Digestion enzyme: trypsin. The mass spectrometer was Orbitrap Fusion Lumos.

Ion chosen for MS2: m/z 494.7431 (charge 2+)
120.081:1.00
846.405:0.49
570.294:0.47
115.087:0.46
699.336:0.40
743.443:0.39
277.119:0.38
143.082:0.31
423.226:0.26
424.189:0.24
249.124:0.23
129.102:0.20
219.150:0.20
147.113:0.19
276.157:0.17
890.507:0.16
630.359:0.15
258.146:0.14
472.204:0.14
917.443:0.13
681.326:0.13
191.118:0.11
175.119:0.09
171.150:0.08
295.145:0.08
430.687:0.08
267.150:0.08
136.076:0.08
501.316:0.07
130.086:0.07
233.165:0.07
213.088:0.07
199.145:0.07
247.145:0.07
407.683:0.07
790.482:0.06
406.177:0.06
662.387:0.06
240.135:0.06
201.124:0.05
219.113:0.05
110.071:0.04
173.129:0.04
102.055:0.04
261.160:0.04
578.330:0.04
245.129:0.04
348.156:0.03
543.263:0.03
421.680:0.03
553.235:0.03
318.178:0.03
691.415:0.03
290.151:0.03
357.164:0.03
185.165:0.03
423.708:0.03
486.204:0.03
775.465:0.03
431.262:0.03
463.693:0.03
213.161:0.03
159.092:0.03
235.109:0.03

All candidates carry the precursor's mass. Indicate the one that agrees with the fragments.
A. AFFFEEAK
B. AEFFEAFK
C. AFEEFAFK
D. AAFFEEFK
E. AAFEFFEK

Candidate E. Matches among the b and y ions: 3 for A, 3 for B, 4 for C, 8 for D and 10 for E.

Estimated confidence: very high, 99%
Fragment matches: immonium E 102.055; a2 115.087; immonium F 120.081; y1-H2O 129.102; y1-NH3 130.086; b2 143.082; y1 147.113; internal AF-CO 191.118; internal AF 219.113; internal FE-CO 249.124; y2-H2O 258.146; internal FF-CO 267.150; y2 276.157; internal FE 277.119; b3 290.151; internal FF 295.145; internal AFE 348.156; internal FEF-H2O 406.177; y3 423.226; y6++ 423.708; internal FEF 424.189; internal EFFE 553.235; y4 570.294; y5-H2O 681.326; y5 699.336; y6 846.405; y7 917.443